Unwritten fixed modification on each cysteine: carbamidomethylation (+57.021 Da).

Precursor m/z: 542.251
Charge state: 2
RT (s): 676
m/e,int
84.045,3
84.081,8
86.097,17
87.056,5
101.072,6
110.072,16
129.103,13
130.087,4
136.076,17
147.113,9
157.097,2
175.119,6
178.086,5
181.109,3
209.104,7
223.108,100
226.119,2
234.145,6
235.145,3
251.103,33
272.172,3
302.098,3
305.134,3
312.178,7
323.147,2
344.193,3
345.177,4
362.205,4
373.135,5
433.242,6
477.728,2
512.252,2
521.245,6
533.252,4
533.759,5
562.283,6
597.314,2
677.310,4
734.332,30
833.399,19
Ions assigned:
- y1, 175.119
- y7²⁺, 477.728
- precursor-H2O²⁺, 533.252
- immonium E-H2O, 84.045
- immonium Y, 136.076
Proposed sequence: ERAEEMYR [0.65]
Observed mass: 1082.487 Da

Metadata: Apparently 1 µg total protein injected on a Q Exactive with a 12 cm column at room temperature; acetic acid may have been used in extraction. Digestion protease: trypsin. The experiment used HCD for fragmentation.